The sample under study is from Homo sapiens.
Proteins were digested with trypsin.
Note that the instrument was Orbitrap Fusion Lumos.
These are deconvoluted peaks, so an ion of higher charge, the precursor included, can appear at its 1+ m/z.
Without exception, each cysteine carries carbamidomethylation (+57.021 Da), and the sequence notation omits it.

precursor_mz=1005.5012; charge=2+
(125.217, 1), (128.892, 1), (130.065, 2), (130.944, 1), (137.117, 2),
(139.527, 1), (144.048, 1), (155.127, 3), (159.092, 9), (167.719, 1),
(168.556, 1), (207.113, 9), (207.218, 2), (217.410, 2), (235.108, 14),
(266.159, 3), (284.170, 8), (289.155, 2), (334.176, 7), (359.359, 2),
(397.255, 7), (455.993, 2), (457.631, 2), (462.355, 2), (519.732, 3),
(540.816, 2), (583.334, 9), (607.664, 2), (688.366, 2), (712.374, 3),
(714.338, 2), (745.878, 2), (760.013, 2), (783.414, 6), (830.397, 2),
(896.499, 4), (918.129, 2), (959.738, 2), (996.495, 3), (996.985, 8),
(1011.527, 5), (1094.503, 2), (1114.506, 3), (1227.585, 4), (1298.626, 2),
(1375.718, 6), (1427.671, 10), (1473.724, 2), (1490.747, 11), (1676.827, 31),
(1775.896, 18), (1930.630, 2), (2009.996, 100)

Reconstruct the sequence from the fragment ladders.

The precursor is at m/z 1005.5012, its charge is 2+, and its neutral mass is 2008.988 Da.

y series, read from the C-terminus, starting from water plus a proton (19.018):
y1 155.127: +136.109 = K(+8.01)
y2 284.170: +129.043 = E
y3 397.255: +113.085 = L/I
y4 583.334: +186.079 = W
y5 712.374: +129.040 = E
y6 783.414: +71.040 = A
y7 896.499: +113.085 = L/I
y8 1011.527: +115.028 = D
y ion 1375.718: +364.191 = an unread stretch
y ion 1490.747: +115.029 = D
y ion 1676.827: +186.080 = W
y ion 1775.896: +99.069 = V
Whole peptide (MH+) minus the last y ion: 234.10 = maybe A + Y, or F + S, or H + P; order not shown

b ladder as read from the N-terminus, with a proton (1.007) as the base:
b2 235.108: +234.101 = maybe A + Y, or F + S, or H + P; order not shown
b3 334.176: +99.068 = V
b ion 1114.506: +780.330 = an unread stretch
b ion 1227.585: +113.079 = L/I
b ion 1298.626: +71.041 = A
b ion 1427.671: +129.045 = E

Partial sequence: [gap 234.101]VWD[gap 364.191]DLAEWLEK(+8). L is written for L/I.

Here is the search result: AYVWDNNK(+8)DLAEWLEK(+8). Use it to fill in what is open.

- AY: calculated 234.100, observed 234.101
- NNK(+8): calculated 364.195, observed 364.191
Calculated mass 2008.987 Da; observed 2008.988 Da.

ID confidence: 0.99
Marked peaks: p (2009.996); y(13) (1676.827); y(14) (1775.896); b(2) (235.108); y(12) (1490.747); b(12) (1427.671); a(2) (207.113); imm. W (159.092); y(4) (583.334); y(2) (284.170); p-NH3++ (996.985); y(3) (397.255); b(3) (334.176); y(11) (1375.718); y(6) (783.414); y(8) (1011.527); b(10) (1227.585); y(7) (896.499); y(2)-H2O (266.159); p-H2O++ (996.495); y(1) (155.127); b(9) (1114.506); y(5) (712.374); y(11)++ (688.366); y(12)-NH3 (1473.724); y(13)-NH3++ (830.397); b(11) (1298.626); b(12)++ (714.338); y(1)-H2O (137.117); y(12)++ (745.878)